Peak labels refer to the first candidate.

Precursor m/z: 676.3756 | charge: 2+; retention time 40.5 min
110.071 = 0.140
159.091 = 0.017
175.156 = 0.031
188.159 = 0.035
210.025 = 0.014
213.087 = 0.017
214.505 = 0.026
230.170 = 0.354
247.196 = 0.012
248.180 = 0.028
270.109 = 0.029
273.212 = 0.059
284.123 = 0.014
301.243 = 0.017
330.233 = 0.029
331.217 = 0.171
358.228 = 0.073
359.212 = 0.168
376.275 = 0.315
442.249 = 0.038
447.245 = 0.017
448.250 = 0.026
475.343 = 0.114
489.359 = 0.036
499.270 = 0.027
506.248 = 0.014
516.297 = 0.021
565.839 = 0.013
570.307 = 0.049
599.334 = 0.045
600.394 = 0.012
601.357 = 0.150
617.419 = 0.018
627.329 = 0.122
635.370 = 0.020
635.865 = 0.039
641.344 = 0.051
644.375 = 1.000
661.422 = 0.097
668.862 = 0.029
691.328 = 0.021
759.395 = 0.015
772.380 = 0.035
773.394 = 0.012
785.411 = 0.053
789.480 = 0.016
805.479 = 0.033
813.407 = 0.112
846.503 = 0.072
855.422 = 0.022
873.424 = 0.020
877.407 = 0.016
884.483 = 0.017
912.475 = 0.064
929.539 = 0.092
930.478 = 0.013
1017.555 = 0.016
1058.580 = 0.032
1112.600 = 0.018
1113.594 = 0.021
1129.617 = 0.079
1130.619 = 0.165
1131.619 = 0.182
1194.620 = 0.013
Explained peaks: 159.091: imm(W), 230.170: tag ion, 331.217: a1, 359.212: b1, 376.275: y1, 442.249: b2-CH4SO, 475.343: y2, 499.270: b3-CH4SO, 506.248: b2, 627.329: b4-CH4SO, 644.375: precursor-CH4SO(2+), 661.422: y3, 691.328: b4, 789.480: y4, 813.407: b5-CH4SO, 846.503: y5, 877.407: b5, 912.475: b6-CH4SO, 929.539: y6-CH4SO
Assignment: (+229.16)-EM(+15.99)GQWVK(+229.16) (99%)
Modified residues: a TMT 6/10/11-plex tag on the N-terminus, oxidation on M2 and a TMT 6/10/11-plex tag on K7
Calculated monoisotopic mass: 1350.7372 Da
Share of listed intensity explained: 61%
Cleavages seen: 6 of 6
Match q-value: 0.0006
Looks chimeric with: (+229.16)-QPDAMTHPDGMQIK(+229.16), charge 3, m/z 676.35; its peaks: 489.359: y2, 570.307: b3, 617.419: y3, 641.344: b4, 772.380: b5, 805.479: y5, 1017.555: y7

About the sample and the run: The proteins underwent trypsin digestion.